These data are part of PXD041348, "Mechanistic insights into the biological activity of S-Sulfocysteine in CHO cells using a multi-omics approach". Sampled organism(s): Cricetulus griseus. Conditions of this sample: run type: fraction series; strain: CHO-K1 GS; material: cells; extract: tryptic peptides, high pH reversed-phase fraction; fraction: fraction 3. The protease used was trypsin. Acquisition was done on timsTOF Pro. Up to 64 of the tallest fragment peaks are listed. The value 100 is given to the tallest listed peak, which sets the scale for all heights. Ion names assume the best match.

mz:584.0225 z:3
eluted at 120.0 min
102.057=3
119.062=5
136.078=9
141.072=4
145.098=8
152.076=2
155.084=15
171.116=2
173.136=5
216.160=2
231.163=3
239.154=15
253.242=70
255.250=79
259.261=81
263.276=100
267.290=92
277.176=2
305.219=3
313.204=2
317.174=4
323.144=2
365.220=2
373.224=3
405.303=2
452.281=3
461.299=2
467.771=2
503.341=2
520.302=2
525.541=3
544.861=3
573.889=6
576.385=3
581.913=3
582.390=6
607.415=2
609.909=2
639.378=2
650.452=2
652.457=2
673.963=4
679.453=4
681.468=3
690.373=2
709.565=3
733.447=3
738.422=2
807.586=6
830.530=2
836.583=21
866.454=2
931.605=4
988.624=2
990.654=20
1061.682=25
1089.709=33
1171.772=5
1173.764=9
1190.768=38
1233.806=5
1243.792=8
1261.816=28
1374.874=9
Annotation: b2 at 836.583; b4 at 990.654; b5 at 1089.709; b6 at 1190.768; b7 at 1261.816; b8 at 1374.874; b6-NH3 at 1173.764; b7-H2O at 1243.792; a7 at 1233.806
Leading candidate: (tmtpro)-K(tmtpro)VPGVTAIELD
Estimated confidence: 95%
Modified residues: a TMTpro tag on the N-terminus and a TMTpro tag on K1
Chemical formula: C67[13C]14H138N14[15N]4O23
Monoisotopic mass: 1749.0533 Da
Error: -4.4 ppm
Bonds covered: 6 of 10
Specificity: one end was not made by the enzyme
Residues whose order the peaks leave open: K1-V2, P3-G4, E9-D11